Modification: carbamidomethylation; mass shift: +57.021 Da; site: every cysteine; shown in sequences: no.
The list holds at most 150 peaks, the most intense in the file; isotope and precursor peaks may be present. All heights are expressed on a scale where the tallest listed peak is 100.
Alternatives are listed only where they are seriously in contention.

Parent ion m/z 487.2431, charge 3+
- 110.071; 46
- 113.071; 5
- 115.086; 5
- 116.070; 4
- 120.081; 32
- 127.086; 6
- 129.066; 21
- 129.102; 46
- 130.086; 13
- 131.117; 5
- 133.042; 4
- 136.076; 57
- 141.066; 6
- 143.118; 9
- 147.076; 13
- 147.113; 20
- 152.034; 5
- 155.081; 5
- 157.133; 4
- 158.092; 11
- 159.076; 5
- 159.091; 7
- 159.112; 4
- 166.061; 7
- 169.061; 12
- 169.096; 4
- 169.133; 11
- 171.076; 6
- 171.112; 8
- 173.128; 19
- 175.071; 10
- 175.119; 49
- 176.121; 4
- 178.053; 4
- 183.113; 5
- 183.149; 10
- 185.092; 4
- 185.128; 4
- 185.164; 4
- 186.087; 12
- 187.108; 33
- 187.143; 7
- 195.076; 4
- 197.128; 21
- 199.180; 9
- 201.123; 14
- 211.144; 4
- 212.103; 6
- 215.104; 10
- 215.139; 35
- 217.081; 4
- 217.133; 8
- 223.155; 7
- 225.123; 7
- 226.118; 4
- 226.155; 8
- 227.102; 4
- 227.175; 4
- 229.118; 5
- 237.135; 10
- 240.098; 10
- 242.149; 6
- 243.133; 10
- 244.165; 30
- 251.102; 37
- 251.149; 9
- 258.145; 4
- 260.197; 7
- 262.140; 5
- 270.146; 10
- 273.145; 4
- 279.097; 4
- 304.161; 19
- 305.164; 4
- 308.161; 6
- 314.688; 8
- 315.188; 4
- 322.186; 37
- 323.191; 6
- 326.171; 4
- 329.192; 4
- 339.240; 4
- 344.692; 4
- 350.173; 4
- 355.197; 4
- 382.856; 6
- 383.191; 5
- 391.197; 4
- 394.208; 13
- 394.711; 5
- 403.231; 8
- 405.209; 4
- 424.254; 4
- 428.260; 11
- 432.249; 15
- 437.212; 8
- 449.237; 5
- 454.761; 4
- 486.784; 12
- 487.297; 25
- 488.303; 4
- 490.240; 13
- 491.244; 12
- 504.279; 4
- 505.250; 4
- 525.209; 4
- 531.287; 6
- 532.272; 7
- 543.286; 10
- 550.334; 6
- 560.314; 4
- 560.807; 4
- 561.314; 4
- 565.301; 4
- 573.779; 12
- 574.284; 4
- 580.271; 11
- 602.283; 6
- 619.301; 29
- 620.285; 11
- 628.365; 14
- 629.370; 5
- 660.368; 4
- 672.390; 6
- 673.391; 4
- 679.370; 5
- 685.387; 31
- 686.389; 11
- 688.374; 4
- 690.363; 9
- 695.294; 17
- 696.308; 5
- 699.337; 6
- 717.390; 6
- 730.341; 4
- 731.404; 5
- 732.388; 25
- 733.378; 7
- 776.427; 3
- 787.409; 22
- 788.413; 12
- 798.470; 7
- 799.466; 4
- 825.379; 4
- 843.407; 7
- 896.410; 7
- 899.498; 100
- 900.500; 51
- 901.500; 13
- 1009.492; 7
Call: DVVHLDSEKDFR
How sure: 0.99
Alternatives: none
Calculated mass: 1458.7103 Da | Precursor error: -1.9 ppm | Matched intensity: 18% | Cleavages seen: 8 of 11 | From protein: Protein disulfide-isomerase A5 (PDIA5, Q14554)
Peak annotations: 110.071 = Imm-H, 120.081 = Imm-F, 158.092 = y1-NH3+, 175.119 = y1+, 176.121 = y1+ 13C, 187.108 = a2+, 215.104 = b2+, 226.118 = b4++, 322.186 = y2+, 323.191 = y2+ 13C, 382.856 = y9+++, 383.191 = y9+++ 13C, 391.197 = y6++, 437.212 = y3+, 505.250 = y8++, 573.779 = y9++, 574.284 = y9++ 13C, 896.410 = y7+, 1009.492 = y8+

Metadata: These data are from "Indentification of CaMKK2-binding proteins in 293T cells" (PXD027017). The biological material was derived from Homo sapiens. For digestion, trypsin was used. Fragmentation was carried out by HCD, with Q Exactive as the instrument.